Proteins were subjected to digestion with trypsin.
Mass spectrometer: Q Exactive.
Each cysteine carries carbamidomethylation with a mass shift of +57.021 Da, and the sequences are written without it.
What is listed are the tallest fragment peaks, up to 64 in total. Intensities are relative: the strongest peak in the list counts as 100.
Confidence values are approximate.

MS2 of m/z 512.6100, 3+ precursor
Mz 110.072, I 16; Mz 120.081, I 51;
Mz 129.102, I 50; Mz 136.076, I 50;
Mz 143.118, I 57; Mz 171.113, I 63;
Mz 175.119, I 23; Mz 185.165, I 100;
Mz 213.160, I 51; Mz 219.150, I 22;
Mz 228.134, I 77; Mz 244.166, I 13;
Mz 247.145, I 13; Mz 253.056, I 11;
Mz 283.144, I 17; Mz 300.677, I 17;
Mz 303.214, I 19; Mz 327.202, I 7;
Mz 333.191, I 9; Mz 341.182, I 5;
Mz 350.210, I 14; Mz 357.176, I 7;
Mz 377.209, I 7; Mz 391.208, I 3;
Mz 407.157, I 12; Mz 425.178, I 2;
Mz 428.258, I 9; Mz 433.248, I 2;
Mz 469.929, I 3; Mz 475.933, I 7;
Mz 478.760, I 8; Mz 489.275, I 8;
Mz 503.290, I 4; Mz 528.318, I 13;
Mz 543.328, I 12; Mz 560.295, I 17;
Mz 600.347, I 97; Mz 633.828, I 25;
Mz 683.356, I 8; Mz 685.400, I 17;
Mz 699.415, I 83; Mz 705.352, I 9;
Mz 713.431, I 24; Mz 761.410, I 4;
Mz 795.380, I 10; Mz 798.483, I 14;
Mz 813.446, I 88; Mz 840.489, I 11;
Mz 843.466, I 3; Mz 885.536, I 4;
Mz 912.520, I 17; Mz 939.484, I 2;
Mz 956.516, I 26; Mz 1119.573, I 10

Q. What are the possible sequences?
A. VAVFYNELPAEKR
Confidence: near certain
Runners-up: none

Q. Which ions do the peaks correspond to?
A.
y(1): 175.119
y(2): 303.214
y(4): 503.290
y(5): 600.347
y(5)++: 300.677
y(6): 713.431
y(8): 956.516
y(8)++: 478.760
y(9): 1119.573
y(9)++: 560.295
y(10)++: 633.828
y(11)++: 683.356
b(2): 171.113
y(8)-NH3: 939.484
a(2): 143.118
int(VF-CO): 219.150
int(VF): 247.145
int(NEL): 357.176
int(YNE): 407.157
F immonium: 120.081
Y immonium: 136.076

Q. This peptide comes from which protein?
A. Nematode polyprotein allergen related, post-translationnally cleaved, the diverse 14.5 kDa cleavage products bind lipids and retinol (164.6 kD) (Npa-1) (npa-1, G5EF32), residues 60 to 72.

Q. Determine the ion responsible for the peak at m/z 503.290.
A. It is y(4) at m/z 503.290: the last 4 residues (AEKR), charge 1+.

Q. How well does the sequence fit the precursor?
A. Theoretical m/z = 512.6121, thus error = -4.0 ppm.